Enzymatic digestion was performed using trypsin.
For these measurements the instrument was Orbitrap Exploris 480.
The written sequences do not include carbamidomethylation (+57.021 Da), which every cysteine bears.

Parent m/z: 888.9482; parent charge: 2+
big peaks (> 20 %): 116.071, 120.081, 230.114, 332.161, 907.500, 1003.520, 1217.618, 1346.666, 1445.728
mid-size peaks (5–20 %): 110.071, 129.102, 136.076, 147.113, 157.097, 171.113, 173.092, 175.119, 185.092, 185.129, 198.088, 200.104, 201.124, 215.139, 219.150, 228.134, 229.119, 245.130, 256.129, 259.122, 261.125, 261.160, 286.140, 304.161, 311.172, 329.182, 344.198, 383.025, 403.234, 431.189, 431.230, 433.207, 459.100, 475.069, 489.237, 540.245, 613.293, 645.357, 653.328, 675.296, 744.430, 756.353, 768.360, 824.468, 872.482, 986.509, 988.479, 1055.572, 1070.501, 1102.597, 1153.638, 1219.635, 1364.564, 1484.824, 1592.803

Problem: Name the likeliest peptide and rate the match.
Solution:
* SPFVEDVMQVIVEER, probability 99%

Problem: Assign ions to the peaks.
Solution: {"imm. F": 120.081, "a2+": 157.097, "y1+": 175.119, "b2+": 185.092, "internal VE-CO": 201.124, "internal QV": 228.134, "internal VE": 229.119, "internal PF": 245.130, "y2+": 304.161, "b3+": 332.161, "internal PFV": 344.198, "a4+": 403.234, "b4+": 431.230, "y3+": 433.207, "y5+": 645.357, "b6+": 675.296, "y6+": 744.430, "b7-H2O+": 756.353, "y7+": 872.482, "y8-NH3+": 986.509, "y8+": 1003.520, "y9+": 1102.597, "y10+": 1217.618, "y11+": 1346.666, "y12+": 1445.728, "y13+": 1592.803}

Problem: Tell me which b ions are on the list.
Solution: b2, b3, b4 and b6.

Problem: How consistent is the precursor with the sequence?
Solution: By calculation the m/z is 888.9455, which means an error of +3.1 ppm.

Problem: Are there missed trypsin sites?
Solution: Zero missed sites.